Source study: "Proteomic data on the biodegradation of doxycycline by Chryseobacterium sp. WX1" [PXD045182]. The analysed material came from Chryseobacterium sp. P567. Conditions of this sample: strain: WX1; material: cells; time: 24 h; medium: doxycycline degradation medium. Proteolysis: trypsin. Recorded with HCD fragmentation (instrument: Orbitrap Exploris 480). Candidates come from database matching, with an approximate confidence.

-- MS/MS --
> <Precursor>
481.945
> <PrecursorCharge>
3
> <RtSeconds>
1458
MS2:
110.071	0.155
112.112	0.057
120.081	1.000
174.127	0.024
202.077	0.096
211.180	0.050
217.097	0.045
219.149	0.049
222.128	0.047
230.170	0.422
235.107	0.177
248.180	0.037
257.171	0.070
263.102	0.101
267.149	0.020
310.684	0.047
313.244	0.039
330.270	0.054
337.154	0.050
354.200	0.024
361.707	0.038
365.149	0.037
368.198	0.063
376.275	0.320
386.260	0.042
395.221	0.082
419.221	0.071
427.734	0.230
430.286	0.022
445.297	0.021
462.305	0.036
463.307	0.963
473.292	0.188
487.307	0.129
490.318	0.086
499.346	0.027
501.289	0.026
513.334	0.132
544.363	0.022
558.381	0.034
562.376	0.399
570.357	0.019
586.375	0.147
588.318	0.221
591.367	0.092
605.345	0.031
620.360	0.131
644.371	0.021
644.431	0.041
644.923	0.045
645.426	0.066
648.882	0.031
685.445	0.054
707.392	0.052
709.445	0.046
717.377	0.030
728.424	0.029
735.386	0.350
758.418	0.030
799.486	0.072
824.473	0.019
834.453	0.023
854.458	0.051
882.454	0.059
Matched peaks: y1+ +K[TMT6plex] at 376.275, y2+ +S at 463.307, y3+ +V at 562.376, y4+ +F at 709.445, y5+ +D at 824.473, y6++ +K[TMT6plex] at 591.367, y7++ +D at 648.882, b2+ +FD at 263.102, b3+ +K[TMT6plex] at 620.360, b3++ at 310.684, b4+ +D at 735.386, b4++ at 368.198, b5+ +F at 882.454, y2-H2O+ at 445.297, y3-H2O+ at 544.363, b4-H2O+ at 717.377, a2+ at 235.107, a4+ at 707.392, a5+ at 854.458, internal DK[TMT6plex] at 473.292, internal DK[TMT6plex]D at 588.318, imm. F at 120.081, whole tag at 230.170
Matches: {"FDK[TMT6plex]DFVSK[TMT6plex]": "99%"}
Chemical formula: C62[13C]8H108N12[15N]2O18; Share of listed intensity explained: 67%; Backbone bonds with an ion: 7 of 7; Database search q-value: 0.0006; Observed mass: 1442.813 Da; Stretches of unproven order: none